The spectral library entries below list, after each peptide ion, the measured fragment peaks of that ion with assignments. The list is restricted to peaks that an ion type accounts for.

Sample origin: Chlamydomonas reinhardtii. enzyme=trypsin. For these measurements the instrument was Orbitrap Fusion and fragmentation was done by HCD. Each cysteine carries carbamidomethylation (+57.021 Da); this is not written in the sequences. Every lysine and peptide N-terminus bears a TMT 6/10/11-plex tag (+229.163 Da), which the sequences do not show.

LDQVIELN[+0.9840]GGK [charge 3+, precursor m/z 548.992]
685.409 100 = b4
490.319 86 = y3
605.347 57 = y4
586.340 47 = b3
927.537 44 = b6
798.494 35 = b5
376.275 16 = y1
433.298 15 = y2
230.170 12 = tag ion
829.465 12 = y6-H2O
718.431 12 = y5
847.474 11 = y6
243.134 10 = int. IE
657.416 9 = a4
458.281 9 = b2
899.540 4 = a6
770.495 4 = a5
215.139 4 = int. IE-CO
340.150 4 = int. ELN[+0.9840]-H2O
225.123 4 = int. IE-H2O
102.054 4 = imm(E)
558.344 4 = a3
343.254 4 = b1
667.397 3 = b4-H2O
229.118 2 = int. LN[+0.9840]
942.553 2 = y7-H2O
543.317 2 = precursor-NH3(3+)
358.159 2 = int. ELN[+0.9840]
201.123 2 = int. LN[+0.9840]-CO
Reliability: 99%

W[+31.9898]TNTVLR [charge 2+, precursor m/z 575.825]
602.363 100 = y5
230.171 100 = tag ion
175.119 74 = y1
703.411 68 = y6
566.821 47 = precursor-H2O(2+)
863.445 30 = b5
764.378 25 = b4
686.383 17 = y6-NH3
271.175 15 = y2-NH3
746.364 14 = b4-H2O
845.434 12 = b5-H2O
387.273 11 = y3
663.331 10 = b3
158.093 10 = y1-NH3
288.203 8 = y2
448.240 8 = b1
471.294 7 = y4-NH3
585.337 7 = y5-NH3
835.453 7 = a5
Reliability: 90%

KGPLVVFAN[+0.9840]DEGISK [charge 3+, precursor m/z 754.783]
376.276 100 = y1
477.331 74 = b5(2+)
526.866 73 = b6(2+)
230.171 66 = tag ion
463.306 49 = y2
600.403 47 = b7(2+)
693.431 39 = b9(2+)
1063.553 36 = y8
633.419 36 = y4
992.512 32 = y7
120.080 32 = imm(F)
751.446 25 = b10(2+)+i
877.494 25 = y6
750.948 25 = b10(2+)
1210.606 24 = y9
635.916 23 = b8(2+)
900.512 19 = b13(2+)
815.460 19 = b11(2+)
Reliability: 99%

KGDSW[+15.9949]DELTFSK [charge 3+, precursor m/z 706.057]
582.309 100 = b6(2+)
646.832 86 = b7(2+)
711.425 80 = y4
380.242 79 = b3(2+)
610.377 62 = y3
700.054 57 = precursor-H2O(3+)
463.308 52 = y2
703.373 50 = b8(2+)
953.552 33 = y6
753.897 29 = b9(2+)
824.510 26 = y5
744.892 25 = b9-H2O(2+)
423.759 23 = b4(2+)
230.171 21 = tag ion
376.276 20 = y1
1357.686 14 = y9
759.476 14 = b3
1252.636 13 = y8-H2O
524.796 12 = b5(2+)
1068.576 11 = y7
846.513 10 = b4
1163.615 9 = b6
626.826 8 = y8-H2O(2+)
870.952 7 = b11(2+)
1292.652 6 = b7
827.425 6 = b10(2+)
935.538 6 = y6-H2O
637.823 5 = b7-H2O(2+)
573.303 4 = b6-H2O(2+)
414.752 4 = b4-H2O(2+)
1405.737 4 = b8
587.429 3 = b1
120.080 3 = imm(F)
1048.580 3 = b5
Reliability: 90%